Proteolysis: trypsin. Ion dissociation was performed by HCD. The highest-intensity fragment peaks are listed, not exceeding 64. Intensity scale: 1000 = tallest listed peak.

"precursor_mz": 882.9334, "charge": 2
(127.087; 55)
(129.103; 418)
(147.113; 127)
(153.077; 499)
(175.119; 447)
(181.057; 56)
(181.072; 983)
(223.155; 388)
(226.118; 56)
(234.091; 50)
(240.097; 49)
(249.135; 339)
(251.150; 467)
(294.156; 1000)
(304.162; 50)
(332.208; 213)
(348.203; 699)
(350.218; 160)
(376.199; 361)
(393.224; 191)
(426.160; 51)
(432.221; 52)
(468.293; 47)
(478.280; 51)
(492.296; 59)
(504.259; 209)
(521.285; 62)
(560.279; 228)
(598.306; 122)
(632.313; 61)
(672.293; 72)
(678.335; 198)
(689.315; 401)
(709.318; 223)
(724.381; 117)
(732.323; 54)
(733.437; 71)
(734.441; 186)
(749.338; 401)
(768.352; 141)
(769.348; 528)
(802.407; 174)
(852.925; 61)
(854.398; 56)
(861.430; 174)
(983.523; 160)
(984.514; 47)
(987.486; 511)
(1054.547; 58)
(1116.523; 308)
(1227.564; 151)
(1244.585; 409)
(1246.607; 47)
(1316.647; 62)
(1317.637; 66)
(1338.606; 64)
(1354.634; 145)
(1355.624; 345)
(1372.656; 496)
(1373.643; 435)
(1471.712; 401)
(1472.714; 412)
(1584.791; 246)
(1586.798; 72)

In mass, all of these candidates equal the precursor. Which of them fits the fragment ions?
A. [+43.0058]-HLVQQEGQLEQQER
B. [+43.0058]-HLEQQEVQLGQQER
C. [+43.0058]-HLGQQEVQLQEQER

[+43.0058]-HLVQQEGQLEQQER, listed as A. b and y ions matched in the spectrum: 16 for A, 8 for B and 9 for C.

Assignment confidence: 99%
Assignments: 175.12 is y1+ +R, 304.16 is y2+ +E, 432.22 is y3+ +Q, 560.28 is y4+ +Q, 689.32 is y5+ +E, 802.41 is y6+ +L, 987.49 is y8+ +GQ, 1116.52 is y9+ +E, 1244.59 is y10+ +Q, 1372.66 is y11+ +Q, 1471.71 is y12+ +V, 1584.79 is y13+ +L, 181.07 is b1+ +[+43.0058]-H, 294.16 is b2+ +L, 393.22 is b3+ +V, 521.29 is b4+ +Q, 672.29 is y5-NH3+, 1227.56 is y10-NH3+, 1354.63 is y11-H2O+, 1355.62 is y11-NH3+, 504.26 is b4-NH3+, 632.31 is b5-NH3+, 153.08 is a1+, 1472.71 is y12+ isotope